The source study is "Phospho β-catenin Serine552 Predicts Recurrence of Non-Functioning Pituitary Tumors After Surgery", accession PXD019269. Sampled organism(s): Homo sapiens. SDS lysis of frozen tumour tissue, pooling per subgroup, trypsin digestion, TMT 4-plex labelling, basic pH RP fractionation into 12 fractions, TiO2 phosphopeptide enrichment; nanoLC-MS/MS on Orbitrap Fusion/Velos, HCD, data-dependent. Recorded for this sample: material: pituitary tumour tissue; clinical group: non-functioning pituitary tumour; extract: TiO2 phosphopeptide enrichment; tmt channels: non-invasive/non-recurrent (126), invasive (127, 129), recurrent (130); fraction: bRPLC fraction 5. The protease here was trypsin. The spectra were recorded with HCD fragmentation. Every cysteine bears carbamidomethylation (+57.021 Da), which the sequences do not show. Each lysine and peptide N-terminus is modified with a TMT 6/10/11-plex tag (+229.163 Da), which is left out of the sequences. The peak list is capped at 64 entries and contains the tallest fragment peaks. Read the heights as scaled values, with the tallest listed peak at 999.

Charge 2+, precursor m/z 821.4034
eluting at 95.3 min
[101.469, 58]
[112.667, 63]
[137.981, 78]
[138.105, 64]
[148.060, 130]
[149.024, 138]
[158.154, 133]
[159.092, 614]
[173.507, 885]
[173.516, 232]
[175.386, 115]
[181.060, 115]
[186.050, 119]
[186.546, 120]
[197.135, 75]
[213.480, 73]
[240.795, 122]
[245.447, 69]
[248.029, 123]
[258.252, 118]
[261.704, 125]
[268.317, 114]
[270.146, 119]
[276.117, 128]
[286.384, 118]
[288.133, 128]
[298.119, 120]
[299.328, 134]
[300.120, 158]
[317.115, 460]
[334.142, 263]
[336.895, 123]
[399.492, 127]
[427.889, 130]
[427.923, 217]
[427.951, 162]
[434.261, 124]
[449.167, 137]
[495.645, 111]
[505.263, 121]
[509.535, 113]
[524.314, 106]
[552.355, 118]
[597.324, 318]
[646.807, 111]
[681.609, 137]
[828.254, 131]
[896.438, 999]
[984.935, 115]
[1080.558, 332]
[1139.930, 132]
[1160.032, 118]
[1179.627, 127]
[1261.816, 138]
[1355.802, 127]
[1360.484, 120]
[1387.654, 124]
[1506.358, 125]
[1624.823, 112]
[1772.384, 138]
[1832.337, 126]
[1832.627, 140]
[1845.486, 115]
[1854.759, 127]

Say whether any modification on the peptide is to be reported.
Negative.

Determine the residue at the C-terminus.
Glutamate, symbol E.

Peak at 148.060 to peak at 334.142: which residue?
The separation is 186.082, consistent with tryptophan (W) at residue mass 186.079.

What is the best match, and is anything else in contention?
GFYPSDIAVEWE - high

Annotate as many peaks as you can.
148.06 (y1); 334.14 (y2); 434.26 (b2); 597.32 (b3); 896.44 (b6); 1080.56 (b8); 1179.63 (b9); 300.12 (internal-PSD); 159.09 (W immonium)